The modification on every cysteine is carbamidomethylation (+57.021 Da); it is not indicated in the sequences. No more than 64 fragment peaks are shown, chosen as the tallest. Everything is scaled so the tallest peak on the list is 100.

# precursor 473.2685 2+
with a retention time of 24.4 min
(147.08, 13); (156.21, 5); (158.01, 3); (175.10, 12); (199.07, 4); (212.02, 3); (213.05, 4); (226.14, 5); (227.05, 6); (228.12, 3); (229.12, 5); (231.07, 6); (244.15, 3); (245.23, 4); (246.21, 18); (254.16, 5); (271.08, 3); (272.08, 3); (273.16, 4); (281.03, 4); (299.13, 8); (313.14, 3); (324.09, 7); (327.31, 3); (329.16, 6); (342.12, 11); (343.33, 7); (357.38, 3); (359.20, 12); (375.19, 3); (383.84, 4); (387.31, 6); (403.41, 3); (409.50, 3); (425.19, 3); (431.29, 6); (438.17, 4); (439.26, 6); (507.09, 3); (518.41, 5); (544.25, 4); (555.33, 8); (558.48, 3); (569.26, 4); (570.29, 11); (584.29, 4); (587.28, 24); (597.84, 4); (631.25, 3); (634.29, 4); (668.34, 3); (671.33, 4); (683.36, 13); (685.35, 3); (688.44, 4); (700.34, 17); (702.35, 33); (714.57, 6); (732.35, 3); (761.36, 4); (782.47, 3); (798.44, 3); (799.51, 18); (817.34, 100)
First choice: KDDEVIVK, very strong, 99%
Modifications: none; Elemental formula: C41H72N10O15; Precursor mass error: +4.8 ppm; Share of listed intensity explained: 59%; Bonds covered: 4 of 7; Precursor neutral mass: 944.522 Da; Stretches of unproven order: D3-I6
Fragment annotation:
(147.08, 13) = y1; (156.21, 5) = ?; (158.01, 3) = ?; (175.10, 12) = ?; (199.07, 4) = ?; (212.02, 3) = ?; (213.05, 4) = ?; (226.14, 5) = b2-H2O; (227.05, 6) = b2-NH3; (228.12, 3) = ?; (229.12, 5) = y2-NH3; (231.07, 6) = ?; (244.15, 3) = b2; (245.23, 4) = ?; (246.21, 18) = y2; (254.16, 5) = ?; (271.08, 3) = ?; (272.08, 3) = ?; (273.16, 4) = ?; (281.03, 4) = ?; (299.13, 8) = ?; (313.14, 3) = ?; (324.09, 7) = ?; (327.31, 3) = ?; (329.16, 6) = ?; (342.12, 11) = b3-NH3; (343.33, 7) = ?; (357.38, 3) = ?; (359.20, 12) = y3 or b3; (375.19, 3) = ?; (383.84, 4) = ?; (387.31, 6) = ?; (403.41, 3) = ?; (409.50, 3) = ?; (425.19, 3) = ?; (431.29, 6) = ?; (438.17, 4) = ?; (439.26, 6) = ?; (507.09, 3) = ?; (518.41, 5) = ?; (544.25, 4) = ?; (555.33, 8) = ?; (558.48, 3) = ?; (569.26, 4) = ?; (570.29, 11) = y5-NH3 or b5-NH3; (584.29, 4) = ?; (587.28, 24) = b5 or y5; (597.84, 4) = ?; (631.25, 3) = ?; (634.29, 4) = ?; (668.34, 3) = ?; (671.33, 4) = ?; (683.36, 13) = b6-NH3; (685.35, 3) = y6-NH3; (688.44, 4) = ?; (700.34, 17) = b6; (702.35, 33) = y6; (714.57, 6) = ?; (732.35, 3) = ?; (761.36, 4) = ?; (782.47, 3) = b7-NH3; (798.44, 3) = ?; (799.51, 18) = b7; (817.34, 100) = y7

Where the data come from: Species sampled: Leishmania donovani. Mid-log promastigotes lysed in SDS/urea buffer; S-Trap trypsin digestion or short-run SDS-PAGE in-gel digestion with trypsin or chymotrypsin; C18 desalting; nanoLC (180 min gradient, C18) on LTQ-Orbitrap Velos Pro, top-20 DDA with dynamic exclusion. Conditions of this sample: strain: HU3; material: promastigote cells; time: mid-logarithmic growth phase; medium: RPMI with 10% fetal bovine serum and hemin. For digestion, trypsin was used. The experiment used LTQ Orbitrap Velos as its mass spectrometer. Fragment m/z values are accurate only to about 0.5.